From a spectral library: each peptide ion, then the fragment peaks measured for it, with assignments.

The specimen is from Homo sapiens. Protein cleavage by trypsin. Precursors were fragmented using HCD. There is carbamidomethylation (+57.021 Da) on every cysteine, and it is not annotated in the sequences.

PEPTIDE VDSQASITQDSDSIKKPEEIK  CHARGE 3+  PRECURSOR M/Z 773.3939
  169.097	0.14
  187.108	0.15 = a2
  201.124	0.07 = int SI
  215.102	0.43 = b2
  216.097	0.32 = int SQ
  260.197	0.19 = y2
  287.135	0.17 = int SQA
  301.152	0.17
  302.136	0.06 = b3
  331.125	0.18 = int DSQ
  331.236	0.05
  348.192	0.06
  356.150	0.12
  377.218	0.23
  402.162	0.16 = int DSQA
  412.184	0.17 = b4-H2O
  443.214	0.06
  469.237	0.12
  501.227	0.13 = b5
  513.264	0.06
  529.284	0.06
  559.348	0.12
  588.331	0.06
  600.356	0.05
  604.348	0.06
  615.331	0.44 = y5
  628.352	0.13 = y11-H2O++
  637.853	0.06
  694.870	0.13 = y12++
  696.028	0.06
  702.011	0.07
  702.354	0.15
  734.674	0.17
  743.432	0.15 = y6
  750.395	0.06 = y13-NH3++
  755.416	0.18
  759.408	0.06
  766.350	0.07
  766.678	0.17
  767.366	0.06
  768.024	0.07
  809.419	0.74 = y14++
  845.428	0.06
  865.966	0.29 = y15++
  871.525	0.13 = y7
  900.482	0.06 = y16-H2O++
  909.477	0.81 = y16++
  909.977	1.00 = y16++ iso1
  935.993	0.07 = y17-H2O++
  936.981	0.07
  944.993	0.88 = y17++
  979.454	0.06
  1000.510	0.15 = y18-NH3++
  1010.042	0.06
  1030.456	0.06
  1052.533	0.25 = y19++
  1053.031	0.35 = y19++ iso1
  1071.649	0.13 = y9
  1102.047	0.13
  1110.059	0.18 = y20++
  1110.557	0.31 = y20++ iso1
  1273.695	0.12 = y11
  1274.683	0.13
  1388.750	0.12 = y12
Estimated confidence: very strong, 99%

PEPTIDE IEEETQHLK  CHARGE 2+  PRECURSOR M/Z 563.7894
  83.061	0.03
  84.045	0.03 = Imm-E-H2O
  84.081	0.16 = Imm-K-NH3
  86.097	1.00 = Imm-L/I
  102.055	0.08 = Imm-E
  110.071	0.11 = Imm-H
  113.071	0.04
  129.102	0.16 = y1-H2O
  130.086	0.08 = y1-NH3
  131.081	0.11
  136.075	0.03
  141.065	0.03
  147.112	0.16 = y1
  159.076	0.12
  166.061	0.02
  175.089	0.02
  197.128	0.02
  198.087	0.05
  215.138	0.51 = a2
  228.098	0.03
  231.097	0.02 = int ET
  237.134	0.03
  240.134	0.02
  241.080	0.04 = int EE-H2O
  243.133	0.38 = b2
  251.103	0.02
  251.149	0.04 = int HL
  258.144	0.03
  259.092	0.05 = int EE
  260.196	0.06 = y2
  272.124	0.02
  276.155	0.05
  278.152	0.04
  286.140	0.04
  299.134	0.06
  299.170	0.02
  317.145	0.04
  327.164	0.03
  372.175	0.05 = b3
  397.254	0.10 = y3
  398.202	0.05
  433.721	0.09 = y7-H2O++
  442.726	0.03 = y7++
  462.217	0.03
  476.223	0.03
  489.234	0.02
  498.243	0.14 = y8-H2O++
  507.245	0.06 = y8++
  525.314	0.03 = y4
  549.250	0.12
  555.260	0.03
  625.252	0.03
  626.361	0.10 = y5
  712.312	0.26 = b6-H2O
  738.335	0.04
  755.403	0.10 = y6
  811.381	0.09
  866.437	0.06 = y7-H2O
  867.406	0.05
  884.444	0.34 = y7
  969.448	0.07
  995.463	0.03
  1013.487	0.14 = y8
  1015.478	0.02
Estimated confidence: very strong, 99%

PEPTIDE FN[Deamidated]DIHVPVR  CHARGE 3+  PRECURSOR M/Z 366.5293
  84.045	0.01
  84.081	0.04
  86.097	0.26 = Imm-L/I
  103.054	0.03
  104.053	0.02
  110.071	0.19 = Imm-H
  120.081	1.00 = Imm-F
  129.102	0.04
  130.065	0.01
  130.086	0.02
  132.080	0.01
  136.075	0.02
  147.112	0.04
  153.054	0.05
  159.091	0.02
  164.081	0.01
  166.060	0.01
  169.133	0.02 = int VP-CO
  175.118	0.10 = y1
  197.128	0.02 = int VP
  201.123	0.02
  209.139	0.03 = int HV-CO
  217.135	0.01
  231.061	0.03 = int N[Deamidated]D
  233.164	0.03
  234.123	0.01
  237.134	0.04 = int HV
  251.149	0.05 = int IH
  258.144	0.01
  260.196	0.01
  304.186	0.14 = y5++
  314.640	0.02 = b5++
  353.228	0.01 = y3-H2O
  354.212	0.02 = y3-NH3
  360.728	0.05 = y6++
  371.239	0.31 = y3
  374.239	0.01
  418.240	0.03 = y7++
  453.208	0.02
  467.247	0.01
  470.307	0.16 = y4
  473.308	0.04
  475.755	0.12 = y8++
  481.203	0.05 = int N[Deamidated]DIH
  580.272	0.03
  607.365	0.08 = y5
  620.375	0.02
  628.266	0.01 = b5
Estimated confidence: very strong, 99%

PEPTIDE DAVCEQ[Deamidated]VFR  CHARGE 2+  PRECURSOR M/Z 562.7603
  102.056	0.05 = Imm-E
  117.103	0.10
  120.082	0.16 = Imm-F
  129.103	0.16
  130.087	0.07
  133.044	0.18 = Imm-C(cam)
  136.077	0.09
  141.067	0.07
  141.103	0.05
  143.119	0.07
  147.114	0.12
  158.093	0.04 = y1-NH3
  159.077	0.55 = a2
  167.082	0.03
  169.098	0.06
  175.120	0.28 = y1
  181.098	0.04
  185.166	0.03
  187.073	0.81 = b2
  199.073	0.04
  201.125	0.04
  212.104	0.08
  232.113	0.05 = int VC-CO
  235.109	0.04
  240.136	0.06
  241.119	0.07
  243.081	0.05
  249.100	0.03
  258.147	0.07 = a3
  260.108	0.11 = int VC
  262.087	0.05 = int CE-CO
  286.141	0.17 = b3
  290.082	0.11 = int CE
  294.183	0.05
  298.142	0.03
  305.162	0.07 = y2-NH3
  322.189	0.18 = y2
  328.710	0.04
  349.210	0.04
  375.202	0.03
  411.186	0.07 = y6-H2O++
  419.126	0.12 = int CEQ[Deamidated]
  420.191	0.15 = y6++
  421.258	0.16 = y3
  469.726	0.04 = y7++
  501.762	0.07
  518.193	0.04 = int VCEQ[Deamidated]
  526.295	0.04
  550.302	0.31 = y4
  571.326	0.04
  656.414	0.05
  661.332	0.07 = y5-H2O
  679.344	0.55 = y5
  681.371	0.03
  684.410	0.08
  699.267	0.04
  821.365	0.04 = y6-H2O
  822.352	0.07 = y6-NH3
  834.423	0.03
  839.376	1.00 = y6
  905.463	0.03
  913.387	0.05
  938.446	0.17 = y7
  1027.447	0.04
Estimated confidence: very strong, 99%